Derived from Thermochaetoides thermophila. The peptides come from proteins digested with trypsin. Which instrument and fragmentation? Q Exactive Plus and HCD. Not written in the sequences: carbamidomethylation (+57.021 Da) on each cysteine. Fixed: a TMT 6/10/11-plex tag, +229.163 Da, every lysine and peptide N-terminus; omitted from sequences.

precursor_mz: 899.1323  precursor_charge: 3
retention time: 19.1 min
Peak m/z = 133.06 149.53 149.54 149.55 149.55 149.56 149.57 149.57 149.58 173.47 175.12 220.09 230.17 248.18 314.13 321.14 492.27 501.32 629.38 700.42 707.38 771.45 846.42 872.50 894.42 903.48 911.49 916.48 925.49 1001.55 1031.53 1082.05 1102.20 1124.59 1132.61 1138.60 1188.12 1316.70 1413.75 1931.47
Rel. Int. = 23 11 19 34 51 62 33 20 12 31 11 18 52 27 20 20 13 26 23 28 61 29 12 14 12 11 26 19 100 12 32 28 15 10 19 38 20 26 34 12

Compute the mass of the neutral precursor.
M = (m/z − 1.00728) × 3 = 2694.375 Da.

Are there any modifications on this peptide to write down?
Negative.

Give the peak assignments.
133.06 -> y1, 220.09 -> y2, 321.14 -> y3, 846.42 -> y8, 501.32 -> b3, 629.38 -> b4, 700.42 -> b5, 771.45 -> b6, 872.50 -> b7, 1001.55 -> b8, 925.49 -> b13++, 1031.53 -> b15++, 1082.05 -> b16++, 1138.60 -> b17++, 1188.12 -> b18++, 916.48 -> b13-H2O++, 314.13 -> int. PDT, 230.17 -> whole tag

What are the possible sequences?
1. TAVQAATECTETKPDTLVTSN (high, 99%)

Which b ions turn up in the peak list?
b3, b4, b5, b6, b7, b8, b13, b15, b16, b17 and b18.

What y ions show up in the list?
y1, y2, y3 and y8.

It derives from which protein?
Putative GDP-GTP exchange factor (CTHT_0011530, G0S0X0, Chaetomium thermophilum), residues 554 to 574.